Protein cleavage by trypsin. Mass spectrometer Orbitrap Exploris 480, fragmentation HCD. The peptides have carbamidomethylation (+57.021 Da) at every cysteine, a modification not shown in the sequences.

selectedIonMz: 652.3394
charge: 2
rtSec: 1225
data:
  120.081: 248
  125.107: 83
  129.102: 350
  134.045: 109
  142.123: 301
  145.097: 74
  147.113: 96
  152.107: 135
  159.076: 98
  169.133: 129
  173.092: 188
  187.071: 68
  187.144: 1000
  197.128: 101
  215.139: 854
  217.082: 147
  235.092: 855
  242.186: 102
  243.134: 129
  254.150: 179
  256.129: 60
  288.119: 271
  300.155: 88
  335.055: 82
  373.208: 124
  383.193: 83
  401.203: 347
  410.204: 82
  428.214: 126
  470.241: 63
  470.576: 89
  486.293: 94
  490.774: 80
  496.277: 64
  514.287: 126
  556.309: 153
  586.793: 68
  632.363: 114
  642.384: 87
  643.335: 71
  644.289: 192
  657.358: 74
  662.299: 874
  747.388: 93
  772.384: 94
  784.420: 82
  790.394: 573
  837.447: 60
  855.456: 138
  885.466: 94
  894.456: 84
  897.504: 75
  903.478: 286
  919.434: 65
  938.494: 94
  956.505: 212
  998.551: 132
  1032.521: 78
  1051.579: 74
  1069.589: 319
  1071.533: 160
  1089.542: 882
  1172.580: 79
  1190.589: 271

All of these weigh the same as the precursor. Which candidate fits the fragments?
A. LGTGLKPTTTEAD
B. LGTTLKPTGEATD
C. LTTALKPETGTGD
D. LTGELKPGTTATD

LTGELKPGTTATD (D). Ion types: b and y; matched: 3 for A, 8 for B, 4 for C and 15 for D.

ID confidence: 99%
Assigned peaks: 134.045: y(1) | 235.092: y(2) | 662.299: y(7) | 790.394: y(8) | 903.478: y(9) | 1032.521: y(10) | 1089.542: y(11) | 1190.589: y(12) | 215.139: b(2) | 401.203: b(4) | 514.287: b(5) | 642.384: b(6) | 897.504: b(9) | 998.551: b(10) | 1069.589: b(11) | 217.082: y(2)-H2O | 288.119: y(3)-H2O | 644.289: y(7)-H2O | 772.384: y(8)-H2O | 885.466: y(9)-H2O | 1071.533: y(11)-H2O | 1172.580: y(12)-H2O | 586.793: y(12)-H2O^2 | 197.128: b(2)-H2O | 254.150: b(3)-H2O | 383.193: b(4)-H2O | 496.277: b(5)-H2O | 490.774: b(10)-H2O^2 | 1051.579: b(11)-H2O | 187.144: a(2) | 373.208: a(4) | 486.293: a(5) | 643.335: precursor-H2O^2 | 145.097: internal-TA-CO | 159.076: internal-TG | 173.092: internal-TA | 187.071: internal-GE | 242.186: internal-LK | 243.134: internal-EL | 256.129: internal-PGT | 300.155: internal-GEL | 428.214: internal-PGTTA